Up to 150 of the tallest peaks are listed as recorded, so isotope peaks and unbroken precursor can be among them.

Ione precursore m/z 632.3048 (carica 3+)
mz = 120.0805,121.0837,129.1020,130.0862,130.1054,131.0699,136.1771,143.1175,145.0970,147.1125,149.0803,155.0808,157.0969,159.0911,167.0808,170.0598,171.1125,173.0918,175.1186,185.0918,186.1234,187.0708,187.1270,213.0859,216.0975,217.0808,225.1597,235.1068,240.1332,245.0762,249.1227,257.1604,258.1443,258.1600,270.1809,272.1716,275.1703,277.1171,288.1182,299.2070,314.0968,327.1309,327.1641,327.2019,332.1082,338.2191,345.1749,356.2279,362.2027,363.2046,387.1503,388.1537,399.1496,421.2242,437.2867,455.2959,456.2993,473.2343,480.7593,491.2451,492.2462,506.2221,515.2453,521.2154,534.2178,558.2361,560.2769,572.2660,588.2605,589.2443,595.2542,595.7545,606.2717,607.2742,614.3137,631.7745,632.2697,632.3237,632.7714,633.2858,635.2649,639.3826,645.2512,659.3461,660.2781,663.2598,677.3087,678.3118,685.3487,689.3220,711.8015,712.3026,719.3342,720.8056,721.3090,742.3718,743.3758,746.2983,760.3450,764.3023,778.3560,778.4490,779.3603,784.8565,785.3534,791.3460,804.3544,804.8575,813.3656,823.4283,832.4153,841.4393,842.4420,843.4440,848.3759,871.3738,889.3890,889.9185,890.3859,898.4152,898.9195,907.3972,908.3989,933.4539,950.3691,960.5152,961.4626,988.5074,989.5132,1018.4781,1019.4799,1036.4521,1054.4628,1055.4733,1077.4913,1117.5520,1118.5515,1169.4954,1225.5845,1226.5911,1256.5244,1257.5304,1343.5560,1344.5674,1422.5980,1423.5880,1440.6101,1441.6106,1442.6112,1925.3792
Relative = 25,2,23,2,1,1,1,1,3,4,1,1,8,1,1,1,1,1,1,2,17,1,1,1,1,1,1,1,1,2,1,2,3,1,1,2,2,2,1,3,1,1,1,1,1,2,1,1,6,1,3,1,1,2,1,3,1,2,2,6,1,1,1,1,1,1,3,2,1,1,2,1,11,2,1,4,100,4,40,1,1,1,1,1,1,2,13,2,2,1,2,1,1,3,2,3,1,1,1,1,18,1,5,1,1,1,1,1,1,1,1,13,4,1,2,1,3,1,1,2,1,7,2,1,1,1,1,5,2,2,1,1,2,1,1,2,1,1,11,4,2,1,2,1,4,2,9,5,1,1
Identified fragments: 147.1125 is y1, 275.1703 is y2, 362.2027 is y3, 491.2451 is y4, 606.2717 is y5, 677.3087 is y6, 778.3560 is y7, 907.3972 is y8, 1054.4628 is y9, 1169.4954 is y10, 1256.5244 is y11, 1343.5560 is y12, 1440.6101 is y13, 720.8056 is y13²⁺, 784.8565 is y14²⁺, 813.3656 is y15²⁺, 898.4152 is y17²⁺, 157.0969 is b2, 270.1809 is b3, 327.2019 is b4, 455.2959 is b5, 639.3826 is b7, 841.4393 is b9, 421.2242 is b9²⁺, 988.5074 is b10, 1117.5520 is b11, 130.0862 is y1-NH3, 257.1604 is y2-H2O, 258.1443 is y2-NH3, 345.1749 is y3-NH3, 173.0918 is y3-NH3²⁺, 473.2343 is y4-H2O, 588.2605 is y5-H2O, 589.2443 is y5-NH3, 660.2781 is y6-NH3, 760.3450 is y7-H2O, 889.3890 is y8-H2O, 1036.4521 is y9-H2O, 1422.5980 is y13-H2O, 711.8015 is y13-H2O²⁺, 804.3544 is y15-H2O²⁺, 804.8575 is y15-NH3²⁺, 437.2867 is b5-H2O, 823.4283 is b9-H2O, 129.1020 is a2, 299.2070 is a4, 960.5152 is a10, 143.1175 is internal GL-CO, 167.0808 is internal PS-H2O, 171.1125 is internal GL, 185.0918 is internal PS, 186.1234 is internal GK, 187.0708 is internal AD, 216.0975 is internal SQ, 217.0808 is internal ES, 245.0762 is internal DE, 249.1227 is internal FE-CO, 277.1171 is internal FE, 288.1182 is internal TAD, 314.0968 is internal DES-H2O, 332.1082 is internal DES, 356.2279 is internal GLGK, 387.1503 is internal PSSD, 534.2178 is internal PSSDF, 663.2598 is internal PSSDFE, 120.0805 is imm F, 121.0837 is imm F+i, 130.1054 is a2+i, 187.1270 is internal GK+i, 363.2046 is y3+i, 388.1537 is internal PSSD+i, 456.2993 is b5+i, 492.2462 is y4+i, 607.2742 is y5+i, 678.3118 is y6+i, 712.3026 is y13-H2O²⁺+i, 721.3090 is y13²⁺+i, 779.3603 is y7+i, 785.3534 is y14²⁺+i, 842.4420 is b9+i, 843.4440 is b9+2i, 890.3859 is y8-H2O+i, 898.9195 is y17²⁺+i, 908.3989 is y8+i, 989.5132 is b10+i, 1055.4733 is y9+i, 1118.5515 is b11+i, 1257.5304 is y11+i, 1344.5674 is y12+i, 1441.6106 is y13+i, 1442.6112 is y13+2i
Proposed sequence: VGLGKPSSDFETADESQK
Reliability: 99%
Formula: C80H127N21O32 | Intensity explained: 56% | Protein: Uncharacterized protein (AXG93_163s1270, A0A176VCA7) | Taxon: Marchantia polymorpha | Neutral mass: 1893.893 Da | Cleavage: one end was not made by the enzyme | Residues the ladder does not order: none

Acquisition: This sample is of Marchantia polymorpha origin. Proteolysis: trypsin. Instrument = Orbitrap Exploris 480; fragmentation = HCD.